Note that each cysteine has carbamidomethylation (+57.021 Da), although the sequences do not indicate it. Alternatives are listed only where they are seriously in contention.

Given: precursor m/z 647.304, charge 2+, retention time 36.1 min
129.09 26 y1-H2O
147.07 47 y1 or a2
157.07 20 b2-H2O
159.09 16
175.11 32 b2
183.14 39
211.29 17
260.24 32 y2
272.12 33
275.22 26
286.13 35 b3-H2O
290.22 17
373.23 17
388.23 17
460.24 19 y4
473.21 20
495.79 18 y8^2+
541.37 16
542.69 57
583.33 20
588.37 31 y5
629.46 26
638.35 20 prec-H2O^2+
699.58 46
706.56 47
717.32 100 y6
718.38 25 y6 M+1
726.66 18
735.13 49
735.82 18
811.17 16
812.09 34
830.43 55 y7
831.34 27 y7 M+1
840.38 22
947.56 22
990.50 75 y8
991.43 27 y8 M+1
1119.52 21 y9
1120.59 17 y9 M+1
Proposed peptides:
* SSECIEQAELK - 0.99
PTMs: only the fixed ones; Bond coverage: 7 of 10; Organism: Danio rerio; Observed mass: 1292.593 Da

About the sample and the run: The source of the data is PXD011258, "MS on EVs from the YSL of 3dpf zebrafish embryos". Sample organism: Danio rerio. Sample details: material: extracellular vesicles. Digested with trypsin. Note that the data were acquired on LTQ Orbitrap with HCD fragmentation. Expect fragment mass errors of up to 0.5 m/z.